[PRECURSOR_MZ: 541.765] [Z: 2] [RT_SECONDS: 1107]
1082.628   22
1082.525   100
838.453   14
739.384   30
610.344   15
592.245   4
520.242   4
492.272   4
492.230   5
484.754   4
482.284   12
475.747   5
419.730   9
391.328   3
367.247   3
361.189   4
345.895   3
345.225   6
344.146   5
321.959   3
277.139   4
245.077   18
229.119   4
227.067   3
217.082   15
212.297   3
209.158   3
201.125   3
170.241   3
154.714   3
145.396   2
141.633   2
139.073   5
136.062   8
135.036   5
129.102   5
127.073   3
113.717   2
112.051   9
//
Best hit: DEVEQHRAV
Conf.: very strong
Calculated mass: 1081.5152 Da
Matched intensity: 65%
Protein's organism: Homo sapiens
Observed mass: 1081.515 Da
Order taken from the database: D1-E2, R7-V9
Annotated peaks: 345.23 [y3] | 482.28 [y4] | 610.34 [y5] | 739.38 [y6] | 838.45 [y7] | 419.73 [y7²⁺] | 245.08 [b2] | 344.15 [b3] | 361.19 [y6-H2O²⁺] | 227.07 [b2-H2O] | 217.08 [a2] | 1082.53 [parent]

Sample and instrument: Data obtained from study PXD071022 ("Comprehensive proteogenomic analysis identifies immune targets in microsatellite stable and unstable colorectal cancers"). The sample was obtained from Homo sapiens. Conditions of this sample: material: primary tumor tissue (large intestine); clinical group: colorectal adenocarcinoma; extract: HLA class I peptides (W6/32 immunoprecipitation). The peptides went into the measurement without being digested by a protease. Measured on Orbitrap Ascend.